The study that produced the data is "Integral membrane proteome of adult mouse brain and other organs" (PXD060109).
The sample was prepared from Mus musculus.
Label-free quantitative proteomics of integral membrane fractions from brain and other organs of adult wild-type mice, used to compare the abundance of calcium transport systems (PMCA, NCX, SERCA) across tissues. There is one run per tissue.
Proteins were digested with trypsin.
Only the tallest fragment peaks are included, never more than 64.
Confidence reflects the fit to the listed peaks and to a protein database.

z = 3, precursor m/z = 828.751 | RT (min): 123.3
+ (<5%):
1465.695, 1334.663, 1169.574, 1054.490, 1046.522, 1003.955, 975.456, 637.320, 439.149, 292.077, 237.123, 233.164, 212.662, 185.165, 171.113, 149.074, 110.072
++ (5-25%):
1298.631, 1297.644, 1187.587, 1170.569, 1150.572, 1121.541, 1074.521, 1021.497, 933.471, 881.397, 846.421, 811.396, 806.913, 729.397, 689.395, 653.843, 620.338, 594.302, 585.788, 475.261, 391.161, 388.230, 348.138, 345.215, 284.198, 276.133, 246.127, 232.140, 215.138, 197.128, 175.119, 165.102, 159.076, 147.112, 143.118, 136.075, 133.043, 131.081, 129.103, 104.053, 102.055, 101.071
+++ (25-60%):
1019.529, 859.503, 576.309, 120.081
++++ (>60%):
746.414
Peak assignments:
ion	m/z
y1 +R	175.119
y2 +G	232.140
y4 +GV	388.230
y5 +S	475.261
y6 +T	576.309
y7 +I	689.395
y8 +G	746.414
y9 +I	859.503
y10 +C[+57.0215]	1019.529
y11 +M	1150.572
y12 +F	1297.644
b2 +FQ	276.133
b3 +D	391.161
b7	846.421
b8 +E	975.456
b9 +V	1074.521
b10 +L	1187.587
b10²⁺	594.302
b11 +F	1334.663
b12 +M	1465.695
y8-NH3	729.397
y15-NH3²⁺	811.396
b10-NH3	1170.569
b10-NH3²⁺	585.788
a9	1046.522
int(IG-CO)	143.118
int(IG)	171.113
int(IT-H2O)	197.128
int(IT)	215.138
int(IGI)	284.198
int(MC[+57.0215])	292.077
int(FMC[+57.0215])	439.149
immonium Q	101.071
immonium E	102.055
immonium M	104.053
immonium F	120.081
immonium C(cam)	133.043
Interpretation: FQDVNNKEVLFMC[+57.0215]IGITSGVGR
Estimated confidence: very high
Next best: none in contention
Modifications: carbamidomethylation on C13
Molecular formula: C108H174N30O33S2
Calculated mass: 2483.2301 Da
Intensity explained: 72%
Cleavages seen: 16 of 21
Protein's organism: Mus musculus